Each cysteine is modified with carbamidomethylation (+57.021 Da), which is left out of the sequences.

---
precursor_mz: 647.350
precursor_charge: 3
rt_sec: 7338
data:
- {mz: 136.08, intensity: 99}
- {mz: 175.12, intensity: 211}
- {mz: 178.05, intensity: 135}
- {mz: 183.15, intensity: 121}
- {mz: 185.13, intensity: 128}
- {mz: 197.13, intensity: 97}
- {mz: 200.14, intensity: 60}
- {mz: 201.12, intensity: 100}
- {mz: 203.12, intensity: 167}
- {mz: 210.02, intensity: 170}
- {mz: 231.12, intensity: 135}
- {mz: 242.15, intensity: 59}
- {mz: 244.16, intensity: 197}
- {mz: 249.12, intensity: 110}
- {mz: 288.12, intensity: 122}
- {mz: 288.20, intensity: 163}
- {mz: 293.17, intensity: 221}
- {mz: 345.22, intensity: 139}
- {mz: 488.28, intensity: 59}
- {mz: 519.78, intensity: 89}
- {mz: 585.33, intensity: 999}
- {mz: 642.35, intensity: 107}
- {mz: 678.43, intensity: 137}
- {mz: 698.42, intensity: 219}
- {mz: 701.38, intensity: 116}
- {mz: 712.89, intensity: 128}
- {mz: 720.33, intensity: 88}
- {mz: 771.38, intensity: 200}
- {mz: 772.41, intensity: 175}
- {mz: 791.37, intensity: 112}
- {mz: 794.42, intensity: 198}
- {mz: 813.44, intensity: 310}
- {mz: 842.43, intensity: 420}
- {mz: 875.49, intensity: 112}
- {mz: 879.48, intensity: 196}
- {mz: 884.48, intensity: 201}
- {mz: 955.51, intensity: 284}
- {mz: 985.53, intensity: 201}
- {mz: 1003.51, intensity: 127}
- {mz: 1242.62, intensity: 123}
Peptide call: KAVDEVEALTADLPAELR, 0.99
Mods: none | Formula: C84H142N22O30 | Bond coverage: 12 of 17 | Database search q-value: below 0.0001 | Neutral mass: 1939.028 Da
Ion assignments: {"175.12": "y1", "288.20": "y2", "488.28": "y4", "585.33": "y5", "293.17": "y5^2+", "698.42": "y6", "813.44": "y7", "884.48": "y8", "985.53": "y9", "200.14": "b2", "642.35": "b6", "771.38": "b7", "842.43": "b8", "955.51": "b9", "1242.62": "b12", "519.78": "b10-H2O^2+", "185.13": "int. AL", "288.12": "int. TAD"}

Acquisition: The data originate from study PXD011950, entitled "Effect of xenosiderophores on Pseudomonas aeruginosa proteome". The sample analysed here came from Pseudomonas aeruginosa PAO1. Digestion of the proteins employed trypsin. These spectra were measured on Q Exactive.